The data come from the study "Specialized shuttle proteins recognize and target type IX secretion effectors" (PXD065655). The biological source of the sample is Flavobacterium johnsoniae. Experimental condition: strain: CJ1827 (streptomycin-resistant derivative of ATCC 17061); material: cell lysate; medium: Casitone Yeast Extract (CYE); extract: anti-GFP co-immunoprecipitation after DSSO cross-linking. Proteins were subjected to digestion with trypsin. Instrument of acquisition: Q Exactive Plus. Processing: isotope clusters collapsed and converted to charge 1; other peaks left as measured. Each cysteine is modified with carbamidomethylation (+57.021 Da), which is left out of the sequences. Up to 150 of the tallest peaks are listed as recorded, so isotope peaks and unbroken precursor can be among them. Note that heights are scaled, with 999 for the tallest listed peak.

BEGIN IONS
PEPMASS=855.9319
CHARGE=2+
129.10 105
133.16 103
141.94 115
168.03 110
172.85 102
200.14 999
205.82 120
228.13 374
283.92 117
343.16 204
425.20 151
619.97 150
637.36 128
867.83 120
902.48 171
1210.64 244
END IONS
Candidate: NIDGTPYIEALVN[Deamidated]YK (confidence 0.85); alternatively none of these (confidence 0.15)
Theoretical neutral mass: 1709.8512 Da
Share of listed intensity explained: 67%
Backbone bonds with an ion: 5 of 14
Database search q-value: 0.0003
Organism: Flavobacterium johnsoniae
Peak labels: [(129.10, "y1-H2O"), (200.14, "a2"), (228.13, "b2"), (343.16, "b3"), (425.20, "y3"), (637.36, "y5"), (1210.64, "y10")]